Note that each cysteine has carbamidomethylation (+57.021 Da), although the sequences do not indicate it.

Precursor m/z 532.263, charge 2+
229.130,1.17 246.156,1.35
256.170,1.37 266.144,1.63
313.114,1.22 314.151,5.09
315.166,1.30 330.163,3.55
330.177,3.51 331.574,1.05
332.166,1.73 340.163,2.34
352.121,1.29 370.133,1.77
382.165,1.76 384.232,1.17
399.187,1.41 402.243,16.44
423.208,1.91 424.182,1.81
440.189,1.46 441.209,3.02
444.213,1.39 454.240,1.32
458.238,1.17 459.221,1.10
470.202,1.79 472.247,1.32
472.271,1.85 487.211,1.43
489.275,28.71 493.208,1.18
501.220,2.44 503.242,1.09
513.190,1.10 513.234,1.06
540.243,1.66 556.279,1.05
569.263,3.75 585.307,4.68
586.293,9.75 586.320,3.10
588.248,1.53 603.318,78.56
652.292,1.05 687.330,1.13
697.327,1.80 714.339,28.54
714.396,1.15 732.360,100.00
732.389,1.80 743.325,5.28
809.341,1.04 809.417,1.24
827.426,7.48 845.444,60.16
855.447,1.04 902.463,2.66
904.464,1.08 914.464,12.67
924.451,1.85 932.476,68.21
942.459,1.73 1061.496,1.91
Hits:
- MSLENSGVAR | high, 99%
Modifications: none
Formula: C42H74N14O16S
Bonds covered: 7 of 9
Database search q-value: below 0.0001
Measured neutral mass: 1062.511 Da
Residues the ladder does not order: G7-V8, A9-R10
Marked peaks:
229.130,1.17 [y_2-NH3] 246.156,1.35 [y_2]
256.170,1.37 [unknown] 266.144,1.63 [unknown]
313.114,1.22 [unknown] 314.151,5.09 [b_3-H2O]
315.166,1.30 [int(SGVA)] 330.163,3.55 [int(SLE)]
330.177,3.51 [unknown] 331.574,1.05 [unknown]
332.166,1.73 [b_3] 340.163,2.34 [unknown]
352.121,1.29 [unknown] 370.133,1.77 [unknown]
382.165,1.76 [unknown] 384.232,1.17 [y_4-H2O]
399.187,1.41 [unknown] 402.243,16.44 [y_4]
423.208,1.91 [unknown] 424.182,1.81 [unknown]
440.189,1.46 [unknown] 441.209,3.02 [unknown]
444.213,1.39 [unknown] 454.240,1.32 [unknown]
458.238,1.17 [unknown] 459.221,1.10 [unknown]
470.202,1.79 [unknown] 472.247,1.32 [y_5-NH3]
472.271,1.85 [unknown] 487.211,1.43 [unknown]
489.275,28.71 [y_5] 493.208,1.18 [unknown]
501.220,2.44 [unknown] 503.242,1.09 [unknown]
513.190,1.10 [unknown] 513.234,1.06 [unknown]
540.243,1.66 [unknown] 556.279,1.05 [unknown]
569.263,3.75 [unknown] 585.307,4.68 [y_6-H2O]
586.293,9.75 [y_6-NH3] 586.320,3.10 [unknown]
588.248,1.53 [unknown] 603.318,78.56 [y_6]
652.292,1.05 [unknown] 687.330,1.13 [unknown]
697.327,1.80 [unknown] 714.339,28.54 [unknown]
714.396,1.15 [unknown] 732.360,100.00 [y_7]
732.389,1.80 [unknown] 743.325,5.28 [unknown]
809.341,1.04 [unknown] 809.417,1.24 [unknown]
827.426,7.48 [y_8-H2O] 845.444,60.16 [y_8]
855.447,1.04 [unknown] 902.463,2.66 [unknown]
904.464,1.08 [unknown] 914.464,12.67 [y_9-H2O]
924.451,1.85 [unknown] 932.476,68.21 [y_9]
942.459,1.73 [unknown] 1061.496,1.91 [unknown]

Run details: For digestion, trypsin was used. Source instrument: timsTOF Pro.